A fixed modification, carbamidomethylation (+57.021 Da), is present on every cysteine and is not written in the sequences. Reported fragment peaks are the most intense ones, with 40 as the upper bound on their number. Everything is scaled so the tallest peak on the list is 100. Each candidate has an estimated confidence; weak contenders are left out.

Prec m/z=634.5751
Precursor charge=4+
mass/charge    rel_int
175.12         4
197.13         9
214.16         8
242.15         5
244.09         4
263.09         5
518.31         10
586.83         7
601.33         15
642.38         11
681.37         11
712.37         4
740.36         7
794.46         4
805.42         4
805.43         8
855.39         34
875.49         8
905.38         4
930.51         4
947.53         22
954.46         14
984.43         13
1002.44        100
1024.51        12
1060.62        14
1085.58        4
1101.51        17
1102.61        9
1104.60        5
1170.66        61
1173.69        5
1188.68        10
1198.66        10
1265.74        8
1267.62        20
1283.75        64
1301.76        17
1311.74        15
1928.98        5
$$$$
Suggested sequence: no reliable match

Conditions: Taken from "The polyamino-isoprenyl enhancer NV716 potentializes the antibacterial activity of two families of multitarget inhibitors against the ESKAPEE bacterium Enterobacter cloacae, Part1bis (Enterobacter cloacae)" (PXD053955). The sample is from Enterobacter cloacae. Sample conditions: strain: ATCC 23355; material: cell lysate; extract: streptavidin enrichment of click-labelled proteins. enzyme=trypsin. Instrument for these spectra: Q Exactive Plus. Charge deconvolution was applied to those fragments whose charge was readable.